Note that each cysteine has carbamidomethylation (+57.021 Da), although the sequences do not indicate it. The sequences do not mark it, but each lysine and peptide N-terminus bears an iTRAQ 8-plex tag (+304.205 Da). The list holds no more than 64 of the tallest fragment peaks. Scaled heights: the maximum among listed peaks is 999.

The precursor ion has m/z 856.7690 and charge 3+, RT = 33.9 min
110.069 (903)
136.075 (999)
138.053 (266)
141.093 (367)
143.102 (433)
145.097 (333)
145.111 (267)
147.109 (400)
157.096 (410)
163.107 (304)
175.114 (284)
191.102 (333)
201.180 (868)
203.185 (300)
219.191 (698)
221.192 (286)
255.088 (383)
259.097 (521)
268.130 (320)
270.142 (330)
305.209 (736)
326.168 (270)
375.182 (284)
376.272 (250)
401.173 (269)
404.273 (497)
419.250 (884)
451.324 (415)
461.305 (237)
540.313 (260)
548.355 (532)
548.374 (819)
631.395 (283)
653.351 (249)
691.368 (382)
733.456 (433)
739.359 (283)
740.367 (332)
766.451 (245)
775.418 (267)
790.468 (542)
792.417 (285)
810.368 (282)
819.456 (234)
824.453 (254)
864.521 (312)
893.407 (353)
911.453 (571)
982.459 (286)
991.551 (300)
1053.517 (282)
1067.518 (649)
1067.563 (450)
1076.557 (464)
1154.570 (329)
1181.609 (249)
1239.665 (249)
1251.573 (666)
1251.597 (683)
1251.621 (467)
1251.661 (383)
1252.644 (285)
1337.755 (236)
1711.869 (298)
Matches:
#1 GDFDATVGIHPTAAEEFVTMR - 0.90
Modified residues: only the fixed ones; Elemental formula: C106[13C]7H174N29[15N]O36S; Error: +8.5 ppm; Cleavages seen: 8 of 20; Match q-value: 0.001; Organism: Arachis hypogaea; Observed mass: 2567.285 Da
Peaks accounted for:
110.07 Imm-H
1251.60 y11
1067.52 b8
911.45 b6
893.41 y7-H2O
1154.57 y10
982.46 y8
739.36 b4
1053.52 y9
653.35 y5

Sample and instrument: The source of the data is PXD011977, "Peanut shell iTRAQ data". The sample under study is from Arachis hypogaea. Recorded for this sample: run type: fraction series; material: shell; extract: high-pH reversed-phase peptide fraction; itraq channels: mixed treatment conditions. Enzymatic digestion was performed using trypsin. What were the spectra measured on? TripleTOF 5600.